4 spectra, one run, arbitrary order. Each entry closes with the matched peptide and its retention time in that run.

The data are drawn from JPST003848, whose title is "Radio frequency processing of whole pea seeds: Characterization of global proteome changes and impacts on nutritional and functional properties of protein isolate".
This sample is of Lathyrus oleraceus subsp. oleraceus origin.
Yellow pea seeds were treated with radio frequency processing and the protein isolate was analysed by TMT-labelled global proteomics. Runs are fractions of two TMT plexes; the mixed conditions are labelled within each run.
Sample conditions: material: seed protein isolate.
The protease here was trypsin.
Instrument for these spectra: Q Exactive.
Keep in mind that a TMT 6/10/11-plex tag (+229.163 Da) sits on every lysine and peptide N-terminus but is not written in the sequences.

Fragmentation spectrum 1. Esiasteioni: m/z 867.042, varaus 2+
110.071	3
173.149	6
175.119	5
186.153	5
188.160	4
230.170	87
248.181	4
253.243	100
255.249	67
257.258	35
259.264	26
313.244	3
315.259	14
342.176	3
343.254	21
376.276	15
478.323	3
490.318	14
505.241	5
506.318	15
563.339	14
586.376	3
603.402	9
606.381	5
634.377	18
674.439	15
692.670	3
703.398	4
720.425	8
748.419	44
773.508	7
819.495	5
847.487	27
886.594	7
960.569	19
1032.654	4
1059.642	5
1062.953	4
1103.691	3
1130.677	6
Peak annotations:
- 376.28: y1
- 490.32: y2
- 603.40: y3
- 674.44: y4
- 773.51: y5
- 886.59: y6
- 343.25: b1
- 506.32: b2
- 563.34: b3
- 634.38: b4
- 748.42: b5
- 847.49: b6
- 960.57: b7
- 1059.64: b8
- 1130.68: b9
- 586.38: y3-NH3
- 315.26: a1
- 478.32: a2
- 606.38: a4
- 720.43: a5
- 819.50: a6
- 342.18: int. GANV
- 230.17: cleaved tag
Peptide: LYGANVIVAINK (confident)
Recorded at 67.8 min

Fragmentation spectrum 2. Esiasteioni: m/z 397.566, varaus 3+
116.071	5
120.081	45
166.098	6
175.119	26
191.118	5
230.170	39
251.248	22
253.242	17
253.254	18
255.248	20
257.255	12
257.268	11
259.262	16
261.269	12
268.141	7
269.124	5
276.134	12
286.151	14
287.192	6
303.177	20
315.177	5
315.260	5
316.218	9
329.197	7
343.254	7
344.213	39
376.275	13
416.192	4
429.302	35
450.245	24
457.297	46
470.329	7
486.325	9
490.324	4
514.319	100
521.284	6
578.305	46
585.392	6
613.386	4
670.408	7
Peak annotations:
- 175.12: y1
- 303.18: y2
- 450.25: y3
- 521.28: y4
- 578.31: y5
- 287.19: b1
- 344.21: b2
- 457.30: b3
- 514.32: b4
- 613.39: b5
- 670.41: b6
- 286.15: y2-NH3
- 316.22: a2
- 429.30: a3
- 486.33: a4
- 585.39: a5
- 276.13: int. FQ
- 120.08: imm(F)
- 230.17: cleaved tag
Peptide: GGLGVGAFQR (confident)
Recorded at 43.3 min

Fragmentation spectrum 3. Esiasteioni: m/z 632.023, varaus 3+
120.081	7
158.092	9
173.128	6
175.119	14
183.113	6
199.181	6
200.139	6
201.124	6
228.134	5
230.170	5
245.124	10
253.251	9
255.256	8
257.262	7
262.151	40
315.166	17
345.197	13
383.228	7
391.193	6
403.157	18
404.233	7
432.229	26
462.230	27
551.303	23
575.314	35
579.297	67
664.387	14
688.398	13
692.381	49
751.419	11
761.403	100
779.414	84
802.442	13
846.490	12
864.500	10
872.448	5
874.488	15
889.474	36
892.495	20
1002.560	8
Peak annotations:
- 175.12: y1
- 262.15: y2
- 391.19: y3
- 462.23: y4
- 575.31: y5
- 688.40: y6
- 802.44: y7
- 889.47: y8
- 1002.56: y9
- 345.20: b1
- 432.23: b2
- 579.30: b3
- 692.38: b4
- 779.41: b5
- 892.50: b6
- 158.09: y1-NH3
- 245.12: y2-NH3
- 872.45: y8-NH3
- 761.40: b5-H2O
- 874.49: b6-H2O
- 404.23: a2
- 551.30: a3
- 664.39: a4
- 751.42: a5
- 864.50: a6
- 173.13: int. LS-CO
- 183.11: int. LS-H2O
- 200.14: int. NL-CO
- 201.12: int. LS
- 228.13: int. NL
- 315.17: int. LSN
- 120.08: imm(F)
- 230.17: cleaved tag
Peptide: DSFLSLLSNLIAESR (confident)
Recorded at 102.9 min

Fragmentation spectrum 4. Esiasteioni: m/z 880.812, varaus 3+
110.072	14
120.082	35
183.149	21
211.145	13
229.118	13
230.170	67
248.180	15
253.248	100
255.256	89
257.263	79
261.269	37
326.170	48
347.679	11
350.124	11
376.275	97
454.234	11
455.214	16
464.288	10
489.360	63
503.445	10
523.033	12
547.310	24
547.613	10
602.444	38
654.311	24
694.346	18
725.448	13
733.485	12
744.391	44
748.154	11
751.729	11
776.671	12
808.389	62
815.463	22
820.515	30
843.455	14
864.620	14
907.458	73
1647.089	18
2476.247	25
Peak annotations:
- 376.28: y1
- 489.36: y2
- 602.44: y3
- 733.49: y4
- 820.52: y5
- 547.31: b3
- 694.35: b4
- 808.39: b5
- 907.46: b6
- 744.39: b5-CH4SO
- 843.46: b6-CH4SO
- 326.17: int. PLD
- 455.21: int. PLDE
- 654.31: int. PLDEAQ
- 120.08: imm(F)
- 230.17: cleaved tag
Peptide: MSVM(ox)NVPLDEAQFISMLLK (confident)
Recorded at 99.5 min